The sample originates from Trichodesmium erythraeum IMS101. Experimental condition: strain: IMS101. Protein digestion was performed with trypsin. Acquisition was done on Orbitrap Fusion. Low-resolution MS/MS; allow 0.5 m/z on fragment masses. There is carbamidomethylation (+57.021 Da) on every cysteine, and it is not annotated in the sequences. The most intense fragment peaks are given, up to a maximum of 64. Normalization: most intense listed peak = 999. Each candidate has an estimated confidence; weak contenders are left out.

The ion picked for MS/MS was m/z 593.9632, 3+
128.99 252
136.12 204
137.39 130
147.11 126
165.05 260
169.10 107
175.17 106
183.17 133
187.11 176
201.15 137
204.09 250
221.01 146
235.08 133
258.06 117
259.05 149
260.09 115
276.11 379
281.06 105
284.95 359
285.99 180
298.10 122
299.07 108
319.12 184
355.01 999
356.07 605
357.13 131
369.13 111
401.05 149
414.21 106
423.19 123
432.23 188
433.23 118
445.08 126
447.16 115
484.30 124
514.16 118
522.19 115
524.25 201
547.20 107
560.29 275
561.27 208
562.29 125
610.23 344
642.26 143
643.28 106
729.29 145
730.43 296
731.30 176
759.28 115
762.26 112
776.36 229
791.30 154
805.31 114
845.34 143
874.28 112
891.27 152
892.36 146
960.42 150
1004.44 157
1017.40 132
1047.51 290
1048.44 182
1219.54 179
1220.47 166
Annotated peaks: 147.11 is y1 +K; 204.09 is y2 +G; 319.12 is y3 +N(+0.98); 432.23 is y4 +I; 560.29 is y5 +K; 730.43 is y7 +GI; 845.34 is y8 +D; 423.19 is y8 2+; 960.42 is y9 +D; 1047.51 is y10 +S; 524.25 is y10 2+; 1219.54 is y12 +TA; 610.23 is y12 2+; 276.11 is b2 +FQ; 187.11 is y2-NH3; 258.06 is b2-H2O; 259.05 is b2-NH3; 414.21 is y4-H2O or y8-H2O 2+; 1048.44 is y10 isotope
Likeliest peptide: FQGEVTASDDGIKIN(+0.98)GK
Certainty: confident, 98%
Elemental formula: C76H122N20O29
Monoisotopic mass: 1778.8687 Da
Mass error: -0.5 ppm
Bond coverage: 11 of 16
Protein: Glyceraldehyde-3-phosphate dehydrogenase (Tery_2881, Q110M1)
Residues: 55-71
Taxon: Trichodesmium erythraeum
Order not fixed by the main ion series: F1-Q2, G3-V5, T6-A7, G11-I12